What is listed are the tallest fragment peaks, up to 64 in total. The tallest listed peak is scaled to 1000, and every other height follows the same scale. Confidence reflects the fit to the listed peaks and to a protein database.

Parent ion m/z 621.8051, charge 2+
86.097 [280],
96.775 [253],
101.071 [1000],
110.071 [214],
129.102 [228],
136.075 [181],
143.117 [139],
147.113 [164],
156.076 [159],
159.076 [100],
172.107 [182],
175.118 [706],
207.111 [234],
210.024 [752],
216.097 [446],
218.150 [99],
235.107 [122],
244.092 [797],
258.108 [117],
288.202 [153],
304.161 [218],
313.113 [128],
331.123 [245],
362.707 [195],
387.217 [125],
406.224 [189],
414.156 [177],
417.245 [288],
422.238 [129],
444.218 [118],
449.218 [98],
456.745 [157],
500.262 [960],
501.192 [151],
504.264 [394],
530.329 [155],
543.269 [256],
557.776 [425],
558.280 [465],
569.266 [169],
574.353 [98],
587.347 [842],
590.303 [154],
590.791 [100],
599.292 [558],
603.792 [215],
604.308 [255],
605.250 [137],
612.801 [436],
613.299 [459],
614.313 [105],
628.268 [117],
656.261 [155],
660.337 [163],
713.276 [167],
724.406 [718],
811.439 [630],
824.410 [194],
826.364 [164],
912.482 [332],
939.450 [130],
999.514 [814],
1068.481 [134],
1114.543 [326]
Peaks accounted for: 86.097 is imm. L/I, 101.071 is a1+, 110.071 is imm. H, 175.118 is y1+, 216.097 is a2+, 244.092 is b2+, 304.161 is y2+, 313.113 is b3-H2O+, 331.123 is b3+, 362.707 is y6++, 406.224 is y7++, 414.156 is b4-H2O+, 417.245 is y3+, 456.745 is y8++, 500.262 is y9++, 501.192 is b5-H2O+, 530.329 is y4+, 557.776 is y10++, 558.280 is y10++ 13C, 587.347 is y5+, 612.801 is precursor-H2O++, 613.299 is precursor-H2O++ 13C, 628.268 is a6+, 656.261 is b6+, 713.276 is b7+, 724.406 is y6+, 811.439 is y7+, 826.364 is b8+, 912.482 is y8+, 939.450 is b9+, 999.514 is y9+, 1068.481 is b10+, 1114.543 is y10+
Interpretation: [Carbamidomethyl]-ADSTSHGIIER
Match probability: 90%
PTMs: carbamidomethylation on the N-terminus
Formula: C50H83N17O20
Calculated mass: 1241.6000 Da
Precursor mass error: -3.5 ppm
Explained intensity: 67%
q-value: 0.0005
Neutral mass: 1241.596 Da
Order not fixed by the main ion series: none

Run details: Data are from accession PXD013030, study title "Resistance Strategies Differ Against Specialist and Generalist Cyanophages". Experimental condition: organism: Synechococcus; treatment: cyanophage infection. Proteolytic enzyme: trypsin. Data were collected with HCD fragmentation on Q Exactive.